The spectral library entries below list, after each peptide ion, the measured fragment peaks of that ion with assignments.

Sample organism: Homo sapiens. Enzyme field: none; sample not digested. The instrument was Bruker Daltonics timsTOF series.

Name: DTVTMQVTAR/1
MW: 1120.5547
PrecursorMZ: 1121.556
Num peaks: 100
115.340 18
260.108 16
310.135 22
324.140 11
339.162 21
369.079 15
416.127 10
417.198 51 b4
430.185 28
442.212 14
446.258 5
455.185 31
469.216 16
492.168 12
505.010 11
507.198 19
508.263 14
518.232 6
521.230 13
536.224 16
543.305 19
545.233 17
548.190 18
556.282 15
557.161 6
567.278 18
575.329 11
583.261 13
590.275 14
593.248 15
598.317 12
608.308 12
613.262 18
626.305 9
630.345 13
640.217 16
643.241 16
670.254 8
676.300 46 b6
687.157 10
687.240 5
703.308 19
705.413 5
714.123 7
717.355 8
741.278 16
748.347 33
750.258 15
757.357 21 b7-18
775.365 20 b7
777.356 32
792.362 18
798.223 10
801.413 7
806.500 12
818.371 9
828.256 14
832.384 20
834.430 10
837.442 23
851.236 18
859.405 11
881.369 9
904.352 9
921.445 14
929.431 13 b9-18
941.259 9
947.481 29
974.447 10
976.483 12
989.516 15 y9-17
1003.461 9
1006.533 88 y9
1016.512 9
1029.410 15
1033.497 11
1035.475 43
1041.472 18
1046.375 14
1058.505 29
1059.461 4
1060.423 13
1075.532 13
1076.264 20
1077.528 100
1086.499 36
1103.558 50 p-18
1105.541 32
1123.343 5
1123.733 12
1124.075 4
1125.308 20
1125.704 22
1126.120 4
1127.755 11
1127.929 5
1128.509 9
1131.076 4
1132.407 9
1140.006 6
Confidence in the match: secure, 99%